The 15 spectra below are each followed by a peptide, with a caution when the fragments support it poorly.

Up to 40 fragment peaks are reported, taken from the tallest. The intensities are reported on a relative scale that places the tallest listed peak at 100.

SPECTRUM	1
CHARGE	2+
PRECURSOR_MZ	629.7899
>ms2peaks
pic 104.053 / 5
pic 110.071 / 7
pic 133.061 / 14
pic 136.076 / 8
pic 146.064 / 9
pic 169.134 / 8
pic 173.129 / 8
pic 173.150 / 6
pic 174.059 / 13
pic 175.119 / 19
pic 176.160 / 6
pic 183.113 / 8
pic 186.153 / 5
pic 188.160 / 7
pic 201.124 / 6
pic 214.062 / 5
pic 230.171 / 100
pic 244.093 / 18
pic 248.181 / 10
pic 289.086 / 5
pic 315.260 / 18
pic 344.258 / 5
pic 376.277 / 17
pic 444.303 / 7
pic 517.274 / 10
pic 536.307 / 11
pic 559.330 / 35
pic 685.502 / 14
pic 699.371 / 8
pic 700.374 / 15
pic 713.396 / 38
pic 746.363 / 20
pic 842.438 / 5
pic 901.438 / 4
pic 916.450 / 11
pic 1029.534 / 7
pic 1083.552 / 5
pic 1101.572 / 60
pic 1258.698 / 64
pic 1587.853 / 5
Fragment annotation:
ion	m/z
y1	175.119
y5	517.274
y7	713.396
y8	842.438
b1	174.059
b2	289.086
a1	146.064
imm(M)	104.053
Sequence: [Acetyl]-MDQEPVGGVER (secure)
Modified residues: acetylation on the N-terminus
Calculated mass: 1257.5660 Da
Precursor error: -0.6 ppm
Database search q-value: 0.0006
Neutral mass: 1257.565 Da

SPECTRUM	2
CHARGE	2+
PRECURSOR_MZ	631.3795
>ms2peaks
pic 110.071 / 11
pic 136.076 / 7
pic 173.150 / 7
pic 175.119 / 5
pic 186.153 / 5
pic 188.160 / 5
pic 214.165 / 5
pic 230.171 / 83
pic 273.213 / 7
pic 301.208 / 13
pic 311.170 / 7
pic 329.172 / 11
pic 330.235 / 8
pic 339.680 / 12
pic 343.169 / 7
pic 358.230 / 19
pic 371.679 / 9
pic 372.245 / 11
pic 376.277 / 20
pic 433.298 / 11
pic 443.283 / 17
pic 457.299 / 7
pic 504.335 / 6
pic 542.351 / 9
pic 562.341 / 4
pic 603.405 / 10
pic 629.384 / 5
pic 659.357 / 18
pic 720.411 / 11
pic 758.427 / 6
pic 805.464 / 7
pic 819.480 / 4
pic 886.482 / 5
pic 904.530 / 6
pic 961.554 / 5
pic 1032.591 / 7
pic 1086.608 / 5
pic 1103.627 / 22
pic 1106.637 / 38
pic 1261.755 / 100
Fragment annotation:
ion	m/z
y1	376.277
y2	433.298
y3	562.341
y5	720.411
y6	819.480
y8	961.554
b1	301.208
b2	372.245
b3	443.283
b4	542.351
b5	629.384
b8	886.482
a1	273.213
precursor	1261.755
tag ion	230.171
Sequence: [TMT6plex]-AAAVSAEGK[TMT6plex] (secure)
Modified residues: a TMT 6/10/11-plex tag on the N-terminus and a TMT 6/10/11-plex tag on K9
Calculated mass: 1260.7443 Da
Precursor error: +0.1 ppm
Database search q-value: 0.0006
Neutral mass: 1260.744 Da

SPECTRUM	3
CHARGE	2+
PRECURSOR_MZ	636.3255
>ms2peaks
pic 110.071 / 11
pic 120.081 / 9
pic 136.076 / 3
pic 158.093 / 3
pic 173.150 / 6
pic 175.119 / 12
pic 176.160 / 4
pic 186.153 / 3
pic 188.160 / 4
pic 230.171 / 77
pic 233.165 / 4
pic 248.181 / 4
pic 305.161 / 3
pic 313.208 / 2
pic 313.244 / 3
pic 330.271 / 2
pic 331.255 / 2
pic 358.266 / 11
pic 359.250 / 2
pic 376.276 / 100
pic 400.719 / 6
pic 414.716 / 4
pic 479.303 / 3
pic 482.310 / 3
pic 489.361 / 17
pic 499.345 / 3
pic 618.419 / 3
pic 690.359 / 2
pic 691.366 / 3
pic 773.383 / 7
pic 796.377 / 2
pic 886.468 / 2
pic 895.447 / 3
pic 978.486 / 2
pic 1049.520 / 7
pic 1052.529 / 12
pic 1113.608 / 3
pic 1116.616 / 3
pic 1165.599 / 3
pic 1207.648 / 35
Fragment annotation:
ion	m/z
y1	175.119
y6	796.377
y7	895.447
y1-NH3	158.093
y2-NH3	305.161
b5-CH4SO	773.383
b6-CH4SO	886.468
imm(F)	120.081
tag ion	230.171
Sequence: [TMT6plex]-M[Oxidation]VSC[Carbamidomethyl]NIFR (probable)
Modified residues: a TMT 6/10/11-plex tag on the N-terminus, oxidation on M1 and carbamidomethylation on C4
Calculated mass: 1270.6365 Da
Precursor error: -0.0 ppm
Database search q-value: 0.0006
Neutral mass: 1270.636 Da

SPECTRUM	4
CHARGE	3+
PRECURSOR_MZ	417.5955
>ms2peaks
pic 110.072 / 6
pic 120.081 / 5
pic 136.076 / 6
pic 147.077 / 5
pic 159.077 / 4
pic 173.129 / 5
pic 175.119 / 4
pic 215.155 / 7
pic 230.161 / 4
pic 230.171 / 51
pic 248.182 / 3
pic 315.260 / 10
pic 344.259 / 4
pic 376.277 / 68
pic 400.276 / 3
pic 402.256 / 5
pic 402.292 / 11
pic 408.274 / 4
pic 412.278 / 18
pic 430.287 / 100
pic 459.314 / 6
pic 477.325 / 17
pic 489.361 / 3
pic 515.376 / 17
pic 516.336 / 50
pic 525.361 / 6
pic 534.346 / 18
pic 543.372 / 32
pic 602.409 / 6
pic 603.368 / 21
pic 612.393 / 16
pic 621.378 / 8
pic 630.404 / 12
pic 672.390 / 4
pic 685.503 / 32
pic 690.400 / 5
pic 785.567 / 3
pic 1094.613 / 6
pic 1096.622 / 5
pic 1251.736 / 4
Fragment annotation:
ion	m/z
y1	376.277
y2	477.325
y3	534.346
y4	621.378
b2	430.287
b3	543.372
b4	630.404
y2-H2O	459.314
y2-H2O²⁺	230.161
y3-H2O	516.336
y4-H2O	603.368
y5-H2O	690.400
b2-H2O	412.278
b3-H2O	525.361
b4-H2O	612.393
a1	315.260
a2	402.292
a3	515.376
a4	602.409
internal GT	159.077
tag ion	230.171
Sequence: [TMT6plex]-LSLSSGTK[TMT6plex] (secure)
Modified residues: a TMT 6/10/11-plex tag on the N-terminus and a TMT 6/10/11-plex tag on K8
Calculated mass: 1249.7647 Da
Precursor error: -0.1 ppm
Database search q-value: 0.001
Neutral mass: 1249.765 Da

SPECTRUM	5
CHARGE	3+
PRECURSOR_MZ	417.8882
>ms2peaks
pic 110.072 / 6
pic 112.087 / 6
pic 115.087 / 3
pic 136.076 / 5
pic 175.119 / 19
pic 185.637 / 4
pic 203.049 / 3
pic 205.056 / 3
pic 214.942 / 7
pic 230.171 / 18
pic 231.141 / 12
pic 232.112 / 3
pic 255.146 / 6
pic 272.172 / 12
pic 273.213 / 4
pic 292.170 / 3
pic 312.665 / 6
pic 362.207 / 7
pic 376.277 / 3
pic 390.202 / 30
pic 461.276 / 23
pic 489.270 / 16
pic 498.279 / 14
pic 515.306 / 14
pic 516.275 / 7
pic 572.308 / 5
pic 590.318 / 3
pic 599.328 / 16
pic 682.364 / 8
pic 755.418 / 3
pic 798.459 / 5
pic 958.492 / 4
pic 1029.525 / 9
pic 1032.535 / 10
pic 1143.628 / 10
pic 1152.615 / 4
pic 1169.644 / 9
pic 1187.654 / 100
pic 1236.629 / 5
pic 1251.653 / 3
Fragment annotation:
ion	m/z
y1	175.119
y2	272.172
y4	515.306
b1	390.202
b2	489.270
y2-NH3	255.146
y4-NH3	498.279
y5-NH3	599.328
y7-CH4SO	798.459
b3-CH4SO	572.308
a1	362.207
a2	461.276
precursor	1251.653
imm(R-NH3)	112.087
tag ion	230.171
Sequence: [TMT6plex]-C[Carbamidomethyl]VM[Oxidation]TSRPR (secure)
Modified residues: a TMT 6/10/11-plex tag on the N-terminus, carbamidomethylation on C1 and oxidation on M3
Calculated mass: 1250.6427 Da
Precursor error: +0.1 ppm
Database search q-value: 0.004
Neutral mass: 1250.643 Da

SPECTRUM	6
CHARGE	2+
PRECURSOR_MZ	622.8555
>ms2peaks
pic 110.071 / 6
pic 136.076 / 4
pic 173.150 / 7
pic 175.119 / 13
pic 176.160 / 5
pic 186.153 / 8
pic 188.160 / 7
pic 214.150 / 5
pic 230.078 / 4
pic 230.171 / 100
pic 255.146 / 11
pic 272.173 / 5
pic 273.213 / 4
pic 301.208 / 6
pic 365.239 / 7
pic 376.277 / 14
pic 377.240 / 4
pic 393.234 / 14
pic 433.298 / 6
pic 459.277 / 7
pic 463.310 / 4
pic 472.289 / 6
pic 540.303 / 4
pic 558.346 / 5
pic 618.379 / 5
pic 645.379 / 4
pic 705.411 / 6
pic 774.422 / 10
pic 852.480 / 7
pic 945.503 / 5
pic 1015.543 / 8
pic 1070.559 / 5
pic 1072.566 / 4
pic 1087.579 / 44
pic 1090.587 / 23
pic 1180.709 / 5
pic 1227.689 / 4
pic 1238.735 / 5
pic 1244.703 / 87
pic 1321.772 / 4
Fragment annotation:
ion	m/z
y1	376.277
y2	433.298
y4	618.379
y5	705.411
y6	852.480
b1	393.234
b2	540.303
a1	365.239
precursor	1244.703
imm(Y)	136.076
tag ion	230.171
Sequence: [TMT6plex]-YFSGQGK[TMT6plex] (probable)
Modified residues: a TMT 6/10/11-plex tag on the N-terminus and a TMT 6/10/11-plex tag on K7
Calculated mass: 1243.6967 Da
Precursor error: -0.2 ppm
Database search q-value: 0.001
Neutral mass: 1243.696 Da

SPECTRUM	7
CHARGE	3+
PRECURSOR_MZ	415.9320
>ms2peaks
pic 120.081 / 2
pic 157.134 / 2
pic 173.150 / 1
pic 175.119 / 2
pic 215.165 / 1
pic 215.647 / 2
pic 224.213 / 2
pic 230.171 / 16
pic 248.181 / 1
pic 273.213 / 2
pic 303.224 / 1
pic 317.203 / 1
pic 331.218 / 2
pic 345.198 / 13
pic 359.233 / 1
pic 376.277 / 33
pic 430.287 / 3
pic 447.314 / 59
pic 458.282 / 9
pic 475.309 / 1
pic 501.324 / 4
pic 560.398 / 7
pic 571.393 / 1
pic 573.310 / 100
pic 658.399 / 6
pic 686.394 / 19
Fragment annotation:
ion	m/z
y1	376.277
y2	447.314
y3	560.398
b1	345.198
b2	458.282
b3	573.310
b4	686.394
y2-NH3²⁺	215.647
a1	317.203
a2	430.287
a4	658.399
tag ion	230.171
Sequence: [TMT6plex]-DIDLLAK[TMT6plex] (secure)
Modified residues: a TMT 6/10/11-plex tag on the N-terminus and a TMT 6/10/11-plex tag on K7
Calculated mass: 1244.7746 Da
Precursor error: -0.3 ppm
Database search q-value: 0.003
Neutral mass: 1244.774 Da

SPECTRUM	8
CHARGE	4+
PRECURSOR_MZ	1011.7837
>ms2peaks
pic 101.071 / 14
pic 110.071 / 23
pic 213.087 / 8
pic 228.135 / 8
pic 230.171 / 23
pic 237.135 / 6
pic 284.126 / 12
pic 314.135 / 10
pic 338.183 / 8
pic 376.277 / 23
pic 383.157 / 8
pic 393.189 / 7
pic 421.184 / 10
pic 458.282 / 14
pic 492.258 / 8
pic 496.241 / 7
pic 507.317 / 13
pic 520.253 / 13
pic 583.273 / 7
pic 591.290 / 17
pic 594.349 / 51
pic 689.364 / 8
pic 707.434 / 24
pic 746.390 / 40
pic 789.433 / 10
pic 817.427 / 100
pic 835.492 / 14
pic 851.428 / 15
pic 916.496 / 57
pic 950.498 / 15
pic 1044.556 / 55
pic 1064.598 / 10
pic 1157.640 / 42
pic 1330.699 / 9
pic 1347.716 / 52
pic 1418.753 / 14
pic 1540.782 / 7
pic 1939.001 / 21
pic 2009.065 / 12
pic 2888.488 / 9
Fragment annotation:
ion	m/z
y1	376.277
y2	507.317
y3	594.349
y4	707.434
y5	835.492
y7	1064.598
y10	1347.716
y11	1418.753
b2	458.282
b5	689.364
b6	746.390
b7	817.427
b8	916.496
b9	1044.556
b10	1157.640
y10-NH3	1330.699
b14-NH3	1540.782
a7	789.433
internal PD	213.087
internal VQ	228.135
internal HV	237.135
internal PEG	284.126
internal PDT	314.135
internal SIH	338.183
internal PEGH	421.184
internal PEGHV	520.253
internal PEGHVA	591.290
imm(Q)	101.071
imm(H)	110.071
tag ion	230.171
Sequence: [TMT6plex]-LDSSGGAVQLPDTSISIHVPEGHVAPGETQQISMK[TMT6plex] (probable)
Modified residues: a TMT 6/10/11-plex tag on the N-terminus and a TMT 6/10/11-plex tag on K35
Calculated mass: 4043.1039 Da
Precursor error: +0.4 ppm
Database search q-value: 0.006
Neutral mass: 4043.106 Da

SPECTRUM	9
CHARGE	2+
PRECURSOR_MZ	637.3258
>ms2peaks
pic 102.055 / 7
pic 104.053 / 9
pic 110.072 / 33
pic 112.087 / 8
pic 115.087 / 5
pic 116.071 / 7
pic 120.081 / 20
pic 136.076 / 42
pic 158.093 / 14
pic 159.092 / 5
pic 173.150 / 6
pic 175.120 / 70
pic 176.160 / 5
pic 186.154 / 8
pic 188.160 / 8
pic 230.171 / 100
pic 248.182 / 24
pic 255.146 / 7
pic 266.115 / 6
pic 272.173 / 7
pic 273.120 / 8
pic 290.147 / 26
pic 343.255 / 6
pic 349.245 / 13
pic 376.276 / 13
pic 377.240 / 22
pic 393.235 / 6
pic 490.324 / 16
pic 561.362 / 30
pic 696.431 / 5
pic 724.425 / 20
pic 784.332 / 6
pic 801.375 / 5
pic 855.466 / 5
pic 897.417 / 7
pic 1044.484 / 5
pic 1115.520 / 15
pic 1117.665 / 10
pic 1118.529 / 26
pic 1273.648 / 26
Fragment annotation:
ion	m/z
y1	175.120
y2	290.147
y6	784.332
y7	897.417
b1	377.240
b2	490.324
b3	561.362
b4	724.425
b5	855.466
y1-NH3	158.093
y2-NH3	273.120
a1	349.245
a4	696.431
precursor	1273.648
imm(E)	102.055
imm(M)	104.053
imm(R-NH3)	112.087
imm(F)	120.081
imm(Y)	136.076
tag ion	230.171
Sequence: [TMT6plex]-FLAYMEDR (secure)
Modified residues: a TMT 6/10/11-plex tag on the N-terminus
Calculated mass: 1272.6375 Da
Precursor error: -0.4 ppm
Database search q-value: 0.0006
Neutral mass: 1272.637 Da

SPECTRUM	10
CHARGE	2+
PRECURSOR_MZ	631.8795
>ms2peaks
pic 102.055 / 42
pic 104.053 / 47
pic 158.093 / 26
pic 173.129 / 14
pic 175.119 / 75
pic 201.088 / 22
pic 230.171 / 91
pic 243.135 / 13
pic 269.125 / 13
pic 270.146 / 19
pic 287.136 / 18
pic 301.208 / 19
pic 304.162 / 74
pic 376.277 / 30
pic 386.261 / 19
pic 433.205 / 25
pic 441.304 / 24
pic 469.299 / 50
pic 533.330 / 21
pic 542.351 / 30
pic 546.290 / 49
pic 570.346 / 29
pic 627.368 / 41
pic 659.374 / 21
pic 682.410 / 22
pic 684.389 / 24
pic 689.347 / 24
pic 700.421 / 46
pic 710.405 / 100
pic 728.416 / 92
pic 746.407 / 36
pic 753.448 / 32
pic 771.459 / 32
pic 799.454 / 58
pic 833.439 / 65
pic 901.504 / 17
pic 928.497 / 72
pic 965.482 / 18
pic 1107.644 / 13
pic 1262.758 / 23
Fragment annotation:
ion	m/z
y1	376.277
b4	689.347
precursor	1262.758
tag ion	230.171
Sequence: [TMT6plex]-SWADVVK[TMT6plex] (uncertain); [TMT6plex]-AGLQTADK[TMT6plex] picked at isotope +1 (outside chance)
The fragments do not clearly separate these candidates.
Neutral mass: 1261.744 Da

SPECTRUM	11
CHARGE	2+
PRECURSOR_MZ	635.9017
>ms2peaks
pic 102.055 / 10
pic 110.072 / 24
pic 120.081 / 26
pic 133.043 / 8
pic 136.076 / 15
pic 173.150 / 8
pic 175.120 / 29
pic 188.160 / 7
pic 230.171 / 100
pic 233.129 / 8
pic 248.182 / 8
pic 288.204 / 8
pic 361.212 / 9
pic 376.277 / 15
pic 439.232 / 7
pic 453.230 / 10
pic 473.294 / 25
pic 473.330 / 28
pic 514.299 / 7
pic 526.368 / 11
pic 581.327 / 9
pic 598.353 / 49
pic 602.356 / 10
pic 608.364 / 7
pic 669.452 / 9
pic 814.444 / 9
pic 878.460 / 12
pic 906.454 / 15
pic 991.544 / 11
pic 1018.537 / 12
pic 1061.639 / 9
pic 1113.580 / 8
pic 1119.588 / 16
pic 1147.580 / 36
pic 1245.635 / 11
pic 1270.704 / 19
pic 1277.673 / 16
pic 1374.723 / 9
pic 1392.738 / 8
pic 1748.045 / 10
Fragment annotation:
ion	m/z
y1	376.277
y2	473.330
y4	669.452
b1	361.212
b3	602.356
tag ion	230.171
Sequence: [TMT6plex]-MLQPVPK[TMT6plex] (probable)
Modified residues: a TMT 6/10/11-plex tag on the N-terminus and a TMT 6/10/11-plex tag on K7
Calculated mass: 1269.7885 Da
Precursor error: +0.3 ppm
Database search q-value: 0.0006
Neutral mass: 1269.789 Da

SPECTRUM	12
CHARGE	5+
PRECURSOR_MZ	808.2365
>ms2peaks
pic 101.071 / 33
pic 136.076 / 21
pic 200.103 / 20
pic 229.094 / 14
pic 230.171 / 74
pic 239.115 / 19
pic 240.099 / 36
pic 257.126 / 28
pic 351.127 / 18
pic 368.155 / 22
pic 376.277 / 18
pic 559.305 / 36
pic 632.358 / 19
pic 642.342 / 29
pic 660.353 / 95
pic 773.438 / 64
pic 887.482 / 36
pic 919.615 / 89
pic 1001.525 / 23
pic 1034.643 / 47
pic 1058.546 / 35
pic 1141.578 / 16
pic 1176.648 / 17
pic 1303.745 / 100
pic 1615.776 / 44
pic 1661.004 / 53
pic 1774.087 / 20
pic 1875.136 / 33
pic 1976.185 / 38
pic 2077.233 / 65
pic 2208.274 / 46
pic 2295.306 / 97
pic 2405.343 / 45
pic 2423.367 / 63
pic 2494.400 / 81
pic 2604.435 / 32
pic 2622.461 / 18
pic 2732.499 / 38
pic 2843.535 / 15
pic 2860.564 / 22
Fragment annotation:
ion	m/z
y1	376.277
y3	919.615
y4	1034.643
y7	1303.745
y8	1661.004
y9	1774.087
y10	1875.136
y11	1976.185
y12	2077.233
y13	2208.274
y14	2295.306
y15	2423.367
y16	2494.400
y17	2622.461
b3	559.305
b4	660.353
b5	773.438
b6	887.482
b7	1001.525
b8	1058.546
y15-H2O	2405.343
y17-H2O	2604.435
y18-H2O	2732.499
y19-H2O	2860.564
b4-H2O	642.342
b9-H2O	1141.578
a4	632.358
internal QA	200.103
internal NN	229.094
internal QQ	257.126
imm(Q)	101.071
tag ion	230.171
Sequence: [TMT6plex]-NTNTINNGTQQQAQSMTTTIK[TMT6plex]PGDDWK[TMT6plex]K[TMT6plex] (secure)
Modified residues: a TMT 6/10/11-plex tag on the N-terminus, a TMT 6/10/11-plex tag on K21, a TMT 6/10/11-plex tag on K27 and a TMT 6/10/11-plex tag on K28
Calculated mass: 4036.1459 Da
Precursor error: +0.0 ppm
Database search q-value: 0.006
Neutral mass: 4036.146 Da

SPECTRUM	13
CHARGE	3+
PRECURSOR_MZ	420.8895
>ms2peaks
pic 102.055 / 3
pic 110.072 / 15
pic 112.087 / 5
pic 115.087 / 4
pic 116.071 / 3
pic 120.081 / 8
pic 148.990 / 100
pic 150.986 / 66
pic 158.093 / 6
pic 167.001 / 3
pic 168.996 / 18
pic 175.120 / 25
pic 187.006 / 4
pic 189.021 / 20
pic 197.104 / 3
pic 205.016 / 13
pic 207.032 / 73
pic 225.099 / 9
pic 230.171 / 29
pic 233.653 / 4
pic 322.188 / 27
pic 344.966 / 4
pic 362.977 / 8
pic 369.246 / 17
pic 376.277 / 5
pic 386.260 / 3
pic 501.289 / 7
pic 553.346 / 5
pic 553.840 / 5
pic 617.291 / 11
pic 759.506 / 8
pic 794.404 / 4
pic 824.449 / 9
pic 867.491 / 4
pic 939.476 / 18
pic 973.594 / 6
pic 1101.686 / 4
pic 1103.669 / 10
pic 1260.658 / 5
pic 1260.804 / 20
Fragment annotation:
ion	m/z
y1	175.120
y2	322.188
b5	824.449
b6	939.476
y1-NH3	158.093
b2-NH3²⁺	233.653
precursor	1260.658
imm(E)	102.055
imm(R-NH3)	112.087
imm(F)	120.081
tag ion	230.171
Sequence: [TMT6plex]-RPPEDDFR (probable)
Modified residues: a TMT 6/10/11-plex tag on the N-terminus
Calculated mass: 1259.6461 Da
Precursor error: +0.4 ppm
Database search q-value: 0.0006
Neutral mass: 1259.647 Da

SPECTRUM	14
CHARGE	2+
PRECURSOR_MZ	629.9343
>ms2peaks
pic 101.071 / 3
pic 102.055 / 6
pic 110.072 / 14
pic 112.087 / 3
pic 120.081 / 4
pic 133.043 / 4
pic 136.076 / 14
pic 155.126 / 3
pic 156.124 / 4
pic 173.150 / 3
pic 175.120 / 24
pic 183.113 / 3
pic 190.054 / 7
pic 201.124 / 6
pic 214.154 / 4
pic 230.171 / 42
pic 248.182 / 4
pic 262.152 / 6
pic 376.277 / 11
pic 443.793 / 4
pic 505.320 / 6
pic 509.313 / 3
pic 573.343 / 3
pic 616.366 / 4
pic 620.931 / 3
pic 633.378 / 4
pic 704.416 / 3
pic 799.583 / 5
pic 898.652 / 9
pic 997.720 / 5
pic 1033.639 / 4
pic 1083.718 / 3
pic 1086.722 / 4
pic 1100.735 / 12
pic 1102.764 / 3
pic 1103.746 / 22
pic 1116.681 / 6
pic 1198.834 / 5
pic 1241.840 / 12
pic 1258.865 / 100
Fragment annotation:
ion	m/z
y1	175.120
y2	262.152
b3	799.583
b4	898.652
b5	997.720
precursor-H2O²⁺	620.931
precursor	1258.865
imm(R-NH3)	112.087
tag ion	230.171
Sequence: [TMT6plex]-VK[TMT6plex]LVVSR (probable)
Modified residues: a TMT 6/10/11-plex tag on the N-terminus and a TMT 6/10/11-plex tag on K2
Calculated mass: 1257.8538 Da
Precursor error: +0.2 ppm
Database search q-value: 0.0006
Neutral mass: 1257.854 Da

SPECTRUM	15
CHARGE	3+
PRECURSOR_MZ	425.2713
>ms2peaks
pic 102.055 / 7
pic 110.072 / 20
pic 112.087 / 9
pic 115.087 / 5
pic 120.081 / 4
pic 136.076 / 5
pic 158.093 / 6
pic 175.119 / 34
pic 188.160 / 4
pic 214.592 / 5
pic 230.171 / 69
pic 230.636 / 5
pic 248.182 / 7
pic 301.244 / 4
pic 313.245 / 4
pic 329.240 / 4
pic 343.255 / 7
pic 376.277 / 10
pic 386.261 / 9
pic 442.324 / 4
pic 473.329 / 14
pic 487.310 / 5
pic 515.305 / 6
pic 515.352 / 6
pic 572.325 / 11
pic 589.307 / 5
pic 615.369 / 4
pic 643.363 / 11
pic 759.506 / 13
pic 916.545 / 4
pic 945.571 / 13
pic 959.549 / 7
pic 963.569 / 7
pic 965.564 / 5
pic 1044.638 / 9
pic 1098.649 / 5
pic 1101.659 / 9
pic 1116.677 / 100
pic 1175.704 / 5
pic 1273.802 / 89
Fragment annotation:
ion	m/z
y1	175.119
y5	759.506
y7	945.571
b1	329.240
b2	386.261
b3	515.305
b4	572.325
b5	643.363
y1-NH3	158.093
y2-NH3	515.352
a1	301.244
a3	487.310
a5	615.369
precursor	1273.802
imm(E)	102.055
imm(R-NH3)	112.087
tag ion	230.171
Sequence: [TMT6plex]-VGEGAVK[TMT6plex]R (secure)
Modified residues: a TMT 6/10/11-plex tag on the N-terminus and a TMT 6/10/11-plex tag on K7
Calculated mass: 1272.7920 Da
Precursor error: +0.1 ppm
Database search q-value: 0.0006
Neutral mass: 1272.792 Da

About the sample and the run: The biological material was derived from Homo sapiens. Protease for the digest: trypsin. MS/MS acquired on Q Exactive HF-X. The peak lists were processed by MaxQuant, which moves fragments of known charge to their 1+ m/z.